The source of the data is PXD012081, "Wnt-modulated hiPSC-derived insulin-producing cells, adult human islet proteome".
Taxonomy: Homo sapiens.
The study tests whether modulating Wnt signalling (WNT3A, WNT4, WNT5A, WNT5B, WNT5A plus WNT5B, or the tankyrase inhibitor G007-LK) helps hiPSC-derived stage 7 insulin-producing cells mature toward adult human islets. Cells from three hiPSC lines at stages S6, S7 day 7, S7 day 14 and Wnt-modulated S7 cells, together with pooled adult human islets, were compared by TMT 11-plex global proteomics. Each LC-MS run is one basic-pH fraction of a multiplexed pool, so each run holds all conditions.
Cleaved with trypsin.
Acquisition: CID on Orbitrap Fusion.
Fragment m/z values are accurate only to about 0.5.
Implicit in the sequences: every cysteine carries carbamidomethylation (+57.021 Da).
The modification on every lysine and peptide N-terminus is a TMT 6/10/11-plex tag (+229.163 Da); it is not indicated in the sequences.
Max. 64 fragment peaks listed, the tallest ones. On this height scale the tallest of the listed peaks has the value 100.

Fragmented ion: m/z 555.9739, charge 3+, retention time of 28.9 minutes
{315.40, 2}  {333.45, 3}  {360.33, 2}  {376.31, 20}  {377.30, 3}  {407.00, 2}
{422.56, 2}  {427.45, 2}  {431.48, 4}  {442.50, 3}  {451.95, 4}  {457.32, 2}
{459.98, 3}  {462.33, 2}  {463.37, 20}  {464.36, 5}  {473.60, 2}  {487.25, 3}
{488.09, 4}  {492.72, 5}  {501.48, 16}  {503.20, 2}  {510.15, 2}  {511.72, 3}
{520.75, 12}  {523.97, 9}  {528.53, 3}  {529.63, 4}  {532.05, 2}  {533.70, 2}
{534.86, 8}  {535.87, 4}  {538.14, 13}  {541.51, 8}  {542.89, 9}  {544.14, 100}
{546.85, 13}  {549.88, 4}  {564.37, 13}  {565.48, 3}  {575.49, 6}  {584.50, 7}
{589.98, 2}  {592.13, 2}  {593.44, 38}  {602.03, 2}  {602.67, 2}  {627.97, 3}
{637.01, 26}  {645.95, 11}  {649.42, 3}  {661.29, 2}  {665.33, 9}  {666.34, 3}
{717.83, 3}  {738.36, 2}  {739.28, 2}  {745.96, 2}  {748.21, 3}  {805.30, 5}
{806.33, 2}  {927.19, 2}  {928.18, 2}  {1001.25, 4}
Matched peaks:
ion	m/z
y1 +K	376.31
y2 +S	463.37
y3 +T	564.37
y4 +T	665.33
y6++ +PV	431.48
y7++ +G	459.98
b6	805.30
b8++ +PV	501.48
b9-H2O++	542.89
b10-H2O++	593.44
b11-H2O++	637.01
b11++ or y11-H2O++	645.95
y1 M+1	377.30
y2 M+1	464.36
y3 M+1	565.48
y4 M+1	666.34
b6 M+1	806.33
Likeliest peptide: QSDTSGPVTTSK
Reliability: 0.99
Also possible: none close
Theoretical neutral mass: 1664.8987 Da
Precursor error: +0.7 ppm
Matched intensity: 41%
Backbone bonds with an ion: 6 of 11
Species: Homo sapiens